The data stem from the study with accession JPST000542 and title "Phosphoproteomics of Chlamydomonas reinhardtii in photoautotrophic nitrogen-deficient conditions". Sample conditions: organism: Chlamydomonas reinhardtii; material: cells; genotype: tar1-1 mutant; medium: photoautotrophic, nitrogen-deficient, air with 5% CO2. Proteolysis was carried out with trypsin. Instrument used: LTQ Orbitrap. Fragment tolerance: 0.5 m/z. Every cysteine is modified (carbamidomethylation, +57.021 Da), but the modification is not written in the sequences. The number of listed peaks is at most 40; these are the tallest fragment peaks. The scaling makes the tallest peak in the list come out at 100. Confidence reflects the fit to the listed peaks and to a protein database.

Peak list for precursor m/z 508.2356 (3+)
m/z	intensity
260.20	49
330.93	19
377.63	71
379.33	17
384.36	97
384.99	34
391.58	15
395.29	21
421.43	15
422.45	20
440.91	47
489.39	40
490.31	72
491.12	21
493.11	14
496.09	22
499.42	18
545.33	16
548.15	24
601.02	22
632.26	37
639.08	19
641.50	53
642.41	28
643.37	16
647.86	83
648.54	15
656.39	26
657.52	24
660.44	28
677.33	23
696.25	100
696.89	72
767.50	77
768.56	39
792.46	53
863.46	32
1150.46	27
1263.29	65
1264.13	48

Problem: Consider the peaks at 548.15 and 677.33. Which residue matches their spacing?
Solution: They sit 129.18 apart, and that matches glutamate (E) (residue mass 129.04).

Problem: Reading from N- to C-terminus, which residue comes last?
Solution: L/I, leucine or isoleucine.

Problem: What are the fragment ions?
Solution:
* 260.20 = y2
* 545.33 = y5
* 660.44 = y6
* 330.93 = y6²⁺
* 647.86 = y12²⁺
* 548.15 = b5
* 677.33 = b6
* 792.46 = b7
* 863.46 = b8
* 1150.46 = b11
* 632.26 = b12²⁺
* 696.25 = b13²⁺
* 639.08 = y12-H2O²⁺

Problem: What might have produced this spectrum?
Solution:
1. DLGDFEDADDGLKL	secure

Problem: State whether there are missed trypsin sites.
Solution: 1: after K13.